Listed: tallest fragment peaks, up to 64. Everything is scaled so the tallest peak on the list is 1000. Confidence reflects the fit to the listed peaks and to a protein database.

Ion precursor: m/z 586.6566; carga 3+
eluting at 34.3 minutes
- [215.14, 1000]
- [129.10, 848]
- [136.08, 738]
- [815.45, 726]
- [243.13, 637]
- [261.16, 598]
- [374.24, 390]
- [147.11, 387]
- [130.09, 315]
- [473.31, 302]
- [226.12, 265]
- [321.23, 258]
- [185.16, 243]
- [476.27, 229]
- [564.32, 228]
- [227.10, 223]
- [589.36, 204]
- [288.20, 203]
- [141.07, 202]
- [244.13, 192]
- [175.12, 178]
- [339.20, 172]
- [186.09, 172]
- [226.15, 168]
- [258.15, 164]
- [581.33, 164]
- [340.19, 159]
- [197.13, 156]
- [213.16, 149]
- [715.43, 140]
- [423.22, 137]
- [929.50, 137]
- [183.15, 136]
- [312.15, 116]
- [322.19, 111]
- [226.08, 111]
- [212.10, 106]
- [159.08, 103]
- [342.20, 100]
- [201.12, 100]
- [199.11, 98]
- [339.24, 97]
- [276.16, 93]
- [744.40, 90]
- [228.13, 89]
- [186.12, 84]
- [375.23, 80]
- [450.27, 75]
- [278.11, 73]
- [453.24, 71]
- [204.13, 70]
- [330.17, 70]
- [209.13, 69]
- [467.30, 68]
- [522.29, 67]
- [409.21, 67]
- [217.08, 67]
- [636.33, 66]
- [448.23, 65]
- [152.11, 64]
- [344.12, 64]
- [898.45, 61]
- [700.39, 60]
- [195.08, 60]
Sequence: KPIQNYNGQELVLNK - 99%
PTMs: none
Molecular formula: C78H128N22O24
Precursor error: +0.4 ppm
Explained intensity: 43%
Bond coverage: 10 of 14
Protein match: Type 2 lantibiotic biosynthesis LanM family protein (lanM, A0A0B6B0E3)
Neutral mass: 1756.948 Da
Ions assigned: 129.10 y1-H2O+, 130.09 y1-NH3+, 136.08 Imm-Y, 147.11 y1+, 209.13 b2-NH3+, 226.15 b2+, 244.13 y2-NH3+, 261.16 y2+, 321.23 b3-H2O+, 339.20 internal PIQ, 339.24 b3+, 342.20 internal ELV, 374.24 y3+, 450.27 b4-NH3+, 467.30 b4+, 473.31 y4+, 564.32 b5-NH3+, 581.33 b5+, 715.43 y6+, 744.40 b6+, 898.45 b8-NH3+
Likely interfering peptide: LENPELTVEK [z=2] - 243.13 b2+, 276.16 y2+, 476.27 y4+, 589.36 y5+, 815.45 y7+, 929.50 y8+

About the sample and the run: The material is from Priestia megaterium NBRC 15308 = ATCC 14581. Conditions of this sample: strain: NBRC 15308 (ATCC 14581). The peptides come from proteins digested with trypsin. The instrument was Q Exactive.